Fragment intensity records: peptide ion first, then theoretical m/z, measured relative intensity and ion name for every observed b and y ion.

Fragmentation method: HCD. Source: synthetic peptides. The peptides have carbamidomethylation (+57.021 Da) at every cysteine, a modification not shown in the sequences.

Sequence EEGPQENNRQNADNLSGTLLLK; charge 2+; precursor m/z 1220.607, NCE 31
147.113	35	y1
260.197	48	y2
373.281	65	y3
486.365	41	y4
541.225	13	b5
587.413	17	y5
644.434	46	y6
670.268	15	b6
731.466	46	y7
798.835	24	b14++
844.550	14	y8
855.377	31	b15++
885.977	11	y16++
898.893	11	b16++
958.593	65	y9
977.928	16	b18++
1034.470	27	b19++
1054.455	14	b9
1063.053	17	y19++
1091.012	17	b20++
1091.564	100	y20++
1147.554	17	b21++
1156.085	14	y21++
1182.513	19	b10
1258.700	7	y12
1296.556	19	b11
1367.594	13	b12
1482.620	72	b13
1596.663	15	b14
1709.747	15	b15
1796.779	8	b16

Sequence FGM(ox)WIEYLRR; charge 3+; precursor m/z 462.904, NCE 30
175.119	13	y1
205.097	19	b2
304.187	11	y4++
352.133	9	b3
368.709	9	y5++
425.251	26	y6++
518.290	89	y7++
591.808	36	y8++
607.367	4	y4
620.319	100	y9++
736.410	4	y5

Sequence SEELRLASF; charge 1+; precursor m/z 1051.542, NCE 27
346.124	12	b3
459.209	7	b4
593.341	6	y5
615.310	31	b5
706.425	100	y6
728.394	10	b6
799.431	12	b7
835.467	41	y7
886.463	21	b8

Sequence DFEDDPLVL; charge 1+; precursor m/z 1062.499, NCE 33
231.170	71	y2
263.103	95	b2
392.145	100	b3
441.307	67	y4
507.172	64	b4
622.199	58	b5
719.252	52	b6
832.336	78	b7
931.404	37	b8

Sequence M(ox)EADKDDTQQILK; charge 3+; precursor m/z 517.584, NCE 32
147.113	100	y1
187.144	6	y3++
260.197	64	y2
277.085	26	b2
348.122	10	b3
353.639	4	b6++
365.727	6	y6++
373.281	26	y3
411.153	7	b7++
463.149	4	b4
501.340	39	y4
525.706	7	b9++
544.801	22	y9++
589.735	8	b10++
602.314	28	y10++
637.833	58	y11++
702.354	17	y12++
730.446	45	y6
821.298	4	b7
845.473	37	y7
960.500	30	y8
1050.404	6	b9
1178.463	6	b10